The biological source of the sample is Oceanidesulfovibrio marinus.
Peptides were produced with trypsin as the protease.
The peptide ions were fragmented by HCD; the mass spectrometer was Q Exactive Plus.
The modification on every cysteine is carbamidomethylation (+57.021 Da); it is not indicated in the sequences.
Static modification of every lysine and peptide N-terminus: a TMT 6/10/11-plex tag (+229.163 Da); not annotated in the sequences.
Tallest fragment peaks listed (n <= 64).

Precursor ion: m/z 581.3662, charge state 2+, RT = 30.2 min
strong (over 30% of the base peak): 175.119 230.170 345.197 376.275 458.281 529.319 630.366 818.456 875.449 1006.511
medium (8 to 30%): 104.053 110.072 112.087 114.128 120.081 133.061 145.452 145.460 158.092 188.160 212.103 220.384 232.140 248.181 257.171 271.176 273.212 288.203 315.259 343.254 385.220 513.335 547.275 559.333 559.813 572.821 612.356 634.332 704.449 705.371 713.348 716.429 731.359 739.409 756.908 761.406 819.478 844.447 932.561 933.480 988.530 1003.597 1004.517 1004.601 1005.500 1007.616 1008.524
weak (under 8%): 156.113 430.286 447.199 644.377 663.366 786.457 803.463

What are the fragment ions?
376.275 [y1 +K], 704.449 [y5], 819.478 [y6 +D], 343.254 [b1 +L], 458.281 [b2 +D], 529.319 [b3 +A], 786.457 [b6 +SGL], 315.259 [a1], 430.286 [a2], 230.170 [cleaved tag]

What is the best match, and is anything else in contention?
- LDASGLK 95%
Looks chimeric with: DLATMNLR (2+, m/z 581.83): 175.119 [y1], 288.203 [y2], 630.366 [b4], 634.332 [y5], 705.371 [y6], 761.406 [b5], 818.456 [y7], 875.449 [b6], 988.530 [b7]